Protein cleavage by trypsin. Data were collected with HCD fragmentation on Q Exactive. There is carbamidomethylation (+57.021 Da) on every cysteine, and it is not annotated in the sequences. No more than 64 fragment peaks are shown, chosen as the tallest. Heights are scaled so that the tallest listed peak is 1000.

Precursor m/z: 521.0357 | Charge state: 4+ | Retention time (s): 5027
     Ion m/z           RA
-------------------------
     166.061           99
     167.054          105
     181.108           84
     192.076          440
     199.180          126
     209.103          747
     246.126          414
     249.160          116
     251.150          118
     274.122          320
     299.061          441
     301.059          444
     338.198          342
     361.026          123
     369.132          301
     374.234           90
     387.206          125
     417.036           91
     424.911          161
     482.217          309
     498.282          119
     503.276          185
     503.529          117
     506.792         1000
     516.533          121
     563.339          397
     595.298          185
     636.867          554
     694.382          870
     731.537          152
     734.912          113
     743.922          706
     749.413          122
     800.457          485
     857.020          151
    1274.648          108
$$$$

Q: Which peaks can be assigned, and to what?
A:
374.234,y6++
506.792,y8++ +HQ
338.198,y8+++
563.339,y9++ +L
636.867,y10++ +F
424.911,y10+++
743.922,y12++ +VD
800.457,y13++ +L
503.276,y16++++ +HCL
209.103,b2 +AH
369.132,b3 +C
482.217,b4 +L
595.298,b5 +L
694.382,b6 +V
498.282,y8-NH3++
734.912,y12-H2O++
181.108,a2
516.533,prec-H2O++++
246.126,int. CL-CO
251.150,int. LH
274.122,int. CL
387.206,int. CLL
503.529,y16++++ isotope

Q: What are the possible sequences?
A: AHCLLVDFLHQVGLFRR (0.99)